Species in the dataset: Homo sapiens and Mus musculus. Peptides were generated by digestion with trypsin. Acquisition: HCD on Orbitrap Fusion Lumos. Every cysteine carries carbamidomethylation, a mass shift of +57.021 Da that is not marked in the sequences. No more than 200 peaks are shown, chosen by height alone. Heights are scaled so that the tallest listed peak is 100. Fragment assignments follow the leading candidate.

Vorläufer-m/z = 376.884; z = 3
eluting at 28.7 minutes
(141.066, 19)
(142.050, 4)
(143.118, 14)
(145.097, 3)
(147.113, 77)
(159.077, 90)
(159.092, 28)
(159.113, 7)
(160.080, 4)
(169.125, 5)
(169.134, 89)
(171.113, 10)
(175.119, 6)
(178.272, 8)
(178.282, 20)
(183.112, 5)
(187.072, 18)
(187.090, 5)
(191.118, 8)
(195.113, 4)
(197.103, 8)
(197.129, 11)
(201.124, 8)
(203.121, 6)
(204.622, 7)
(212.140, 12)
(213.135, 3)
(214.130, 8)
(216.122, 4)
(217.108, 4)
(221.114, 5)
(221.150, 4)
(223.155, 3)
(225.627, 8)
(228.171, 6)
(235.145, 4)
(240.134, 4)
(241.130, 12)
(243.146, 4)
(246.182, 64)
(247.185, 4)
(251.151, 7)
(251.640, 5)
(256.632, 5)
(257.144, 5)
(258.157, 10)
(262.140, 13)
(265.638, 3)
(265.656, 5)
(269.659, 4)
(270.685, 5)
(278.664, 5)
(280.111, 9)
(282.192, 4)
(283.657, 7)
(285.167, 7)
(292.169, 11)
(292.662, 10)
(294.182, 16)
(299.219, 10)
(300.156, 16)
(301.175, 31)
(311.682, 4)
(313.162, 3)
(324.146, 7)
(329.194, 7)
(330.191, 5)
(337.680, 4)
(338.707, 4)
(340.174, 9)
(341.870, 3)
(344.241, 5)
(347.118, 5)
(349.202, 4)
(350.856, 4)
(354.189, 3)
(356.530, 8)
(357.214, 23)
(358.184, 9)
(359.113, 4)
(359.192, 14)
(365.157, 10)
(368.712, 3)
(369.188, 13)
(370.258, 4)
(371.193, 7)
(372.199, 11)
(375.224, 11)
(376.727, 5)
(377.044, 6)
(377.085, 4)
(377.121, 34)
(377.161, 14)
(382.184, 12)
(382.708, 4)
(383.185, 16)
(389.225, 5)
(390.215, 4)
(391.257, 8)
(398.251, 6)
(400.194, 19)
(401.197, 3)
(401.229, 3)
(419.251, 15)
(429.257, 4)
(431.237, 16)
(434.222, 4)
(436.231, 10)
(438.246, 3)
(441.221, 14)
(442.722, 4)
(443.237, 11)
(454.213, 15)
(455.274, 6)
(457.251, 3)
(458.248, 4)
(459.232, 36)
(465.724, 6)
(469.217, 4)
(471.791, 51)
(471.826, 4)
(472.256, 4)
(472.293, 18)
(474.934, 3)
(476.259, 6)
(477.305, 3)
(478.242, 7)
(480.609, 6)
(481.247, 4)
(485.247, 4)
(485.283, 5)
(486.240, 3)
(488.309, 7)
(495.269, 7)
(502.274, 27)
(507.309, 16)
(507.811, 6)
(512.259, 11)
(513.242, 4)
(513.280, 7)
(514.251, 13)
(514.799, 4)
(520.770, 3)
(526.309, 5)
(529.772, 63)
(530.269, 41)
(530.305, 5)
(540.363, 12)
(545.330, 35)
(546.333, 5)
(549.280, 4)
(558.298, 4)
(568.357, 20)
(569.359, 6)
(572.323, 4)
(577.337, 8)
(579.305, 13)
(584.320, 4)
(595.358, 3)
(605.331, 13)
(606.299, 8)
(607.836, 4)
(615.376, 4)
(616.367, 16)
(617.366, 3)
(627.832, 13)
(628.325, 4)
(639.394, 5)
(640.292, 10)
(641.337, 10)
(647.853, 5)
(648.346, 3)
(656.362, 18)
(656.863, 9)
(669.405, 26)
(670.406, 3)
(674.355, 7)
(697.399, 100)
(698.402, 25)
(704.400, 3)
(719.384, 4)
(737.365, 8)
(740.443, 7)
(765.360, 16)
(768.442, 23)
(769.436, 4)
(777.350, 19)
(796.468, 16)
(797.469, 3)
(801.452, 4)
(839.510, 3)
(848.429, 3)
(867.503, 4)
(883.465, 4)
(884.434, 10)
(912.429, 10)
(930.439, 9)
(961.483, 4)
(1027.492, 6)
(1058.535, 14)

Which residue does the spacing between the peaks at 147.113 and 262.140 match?
It works out to 115.027, which fits aspartate (D) (residue mass 115.027).

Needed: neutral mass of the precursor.
In daltons, 1127.630, from (m/z − 1.00728) × 3.

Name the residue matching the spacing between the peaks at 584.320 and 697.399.
The difference is 113.079, which corresponds to leucine or isoleucine (L/I), residue mass 113.084.

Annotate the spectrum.
m/z 147.113: y1
m/z 262.140: y2
m/z 545.330: y5
m/z 330.191: y6^2
m/z 429.257: y8^2
m/z 507.309: y9^2
m/z 584.320: b5
m/z 292.662: b5^2
m/z 697.399: b6
m/z 349.202: b6^2
m/z 768.442: b7
m/z 867.503: b8
m/z 283.657: b5-H2O^2
m/z 669.405: a6
m/z 740.443: a7
m/z 839.510: a8
m/z 507.811: y9^2 M+1
m/z 546.333: y5 M+1
m/z 670.406: a6 M+1
m/z 698.402: b6 M+1

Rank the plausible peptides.
DRVVNLAVDK (95%)

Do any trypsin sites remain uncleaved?
The sequence shows 1: after R2.

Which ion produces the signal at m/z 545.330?
The signal at m/z 545.330 corresponds to y5, namely the last 5 residues (LAVDK), charge 1+.

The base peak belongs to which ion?
Ion: b6. m/z: 697.399. Corresponds to the first 6 residues (DRVVNL), charge 1+.

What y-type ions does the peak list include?
y1, y2, y5, y6, y8 and y9.